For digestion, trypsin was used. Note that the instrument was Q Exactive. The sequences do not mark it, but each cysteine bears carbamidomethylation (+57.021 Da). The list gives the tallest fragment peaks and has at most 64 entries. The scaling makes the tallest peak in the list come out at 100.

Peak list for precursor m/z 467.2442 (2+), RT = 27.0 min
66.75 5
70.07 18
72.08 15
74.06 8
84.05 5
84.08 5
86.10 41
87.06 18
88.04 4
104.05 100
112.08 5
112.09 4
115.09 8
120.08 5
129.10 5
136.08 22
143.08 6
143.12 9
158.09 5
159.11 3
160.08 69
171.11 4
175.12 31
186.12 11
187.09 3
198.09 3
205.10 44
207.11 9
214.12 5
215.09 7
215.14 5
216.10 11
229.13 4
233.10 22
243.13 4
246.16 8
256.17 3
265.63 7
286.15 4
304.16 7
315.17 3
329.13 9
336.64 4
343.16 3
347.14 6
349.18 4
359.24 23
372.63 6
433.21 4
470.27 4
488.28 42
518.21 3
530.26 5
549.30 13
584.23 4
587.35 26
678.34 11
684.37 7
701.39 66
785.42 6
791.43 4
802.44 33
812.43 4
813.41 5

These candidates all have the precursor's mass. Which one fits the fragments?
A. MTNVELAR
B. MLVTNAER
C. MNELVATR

Option A.

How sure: secure, 99%
Peak assignments: 72.08 (imm. V), 74.06 (imm. T), 84.05 (imm. E-H2O), 86.10 (imm. L/I), 87.06 (imm. N), 104.05 (imm. M), 112.09 (imm. R-NH3), 158.09 (y1-NH3+), 175.12 (y1+), 186.12 (int NV-CO), 198.09 (int TN-H2O), 205.10 (a2+), 214.12 (int NV), 215.09 (b2-H2O+), 215.14 (int EL-CO), 216.10 (int TN), 229.13 (y2-NH3+), 233.10 (b2+), 243.13 (int EL), 246.16 (y2+), 315.17 (int TNV), 329.13 (b3-H2O+), 343.16 (int NVE), 347.14 (b3+), 359.24 (y3+), 470.27 (y4-H2O+), 488.28 (y4+), 587.35 (y5+), 684.37 (y6-NH3+), 701.39 (y6+), 785.42 (y7-NH3+), 802.44 (y7+)
Probable second peptide in the scan: AALESLSSR, charge 2, m/z 467.25; its peaks: 143.08 (b2+), 256.17 (b3+), 349.18 (y3+), 549.30 (y5+), 678.34 (y6+), 791.43 (y7+)